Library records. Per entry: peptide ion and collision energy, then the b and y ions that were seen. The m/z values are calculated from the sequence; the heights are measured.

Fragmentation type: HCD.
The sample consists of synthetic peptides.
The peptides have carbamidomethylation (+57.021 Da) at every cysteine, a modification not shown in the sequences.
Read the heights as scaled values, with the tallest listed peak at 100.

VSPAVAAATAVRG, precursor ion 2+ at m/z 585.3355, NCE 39
-----
187.108/7 b2
232.140/4 y2
284.160/2 b3
331.209/3 y3
355.198/12 b4
402.246/7 y4
454.266/2 b5
492.285/3 y11²⁺
503.294/16 y5
574.331/32 y6
645.368/54 y7
716.405/100 y8
815.473/50 y9
886.510/30 y10
983.563/17 y11
1070.595/2 y12
-----

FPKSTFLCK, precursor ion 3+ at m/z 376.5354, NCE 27
-----
147.113/28 y1
210.617/4 y3²⁺
245.128/4 b2
281.155/4 b5²⁺
284.152/4 y4²⁺
307.143/71 y2
354.689/2 b6²⁺
373.223/4 b3
411.231/18 b7²⁺
420.228/65 y3
442.239/28 y7²⁺
460.255/3 b4
490.765/100 y8²⁺
561.303/16 b5
567.296/23 y4
668.344/10 y5
708.372/8 b6
755.376/78 y6
821.456/2 b7
883.471/20 y7
-----

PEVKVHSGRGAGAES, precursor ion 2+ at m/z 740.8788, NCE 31
-----
227.103/55 b2
326.171/41 b3
454.266/32 b4
464.715/6 y10²⁺
514.249/4 y11²⁺
553.334/34 b5
559.807/8 b11²⁺
578.297/27 y12²⁺
588.318/6 b12²⁺
623.836/12 b13²⁺
627.831/57 y13²⁺
688.357/40 b14²⁺
690.393/11 b6
692.352/17 y14²⁺
704.332/15 y8
791.364/47 y9
928.423/100 y10
1027.492/49 y11
1155.587/20 y12
1254.655/7 y13
-----

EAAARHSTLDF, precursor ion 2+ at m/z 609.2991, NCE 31
-----
166.086/20 y1
201.087/13 b2
272.124/20 b3
281.113/29 y2
318.664/15 b6²⁺
343.161/3 b4
362.180/27 b7²⁺
394.197/4 y3
412.704/46 b8²⁺
469.246/12 b9²⁺
499.262/25 b5
509.259/9 y9²⁺
526.760/100 b10²⁺
544.778/6 y10²⁺
636.321/26 b6
723.353/17 b7
824.401/21 b8
875.437/6 y7
937.485/12 b9
946.474/14 y8
1017.511/9 y9
1052.512/10 b10
-----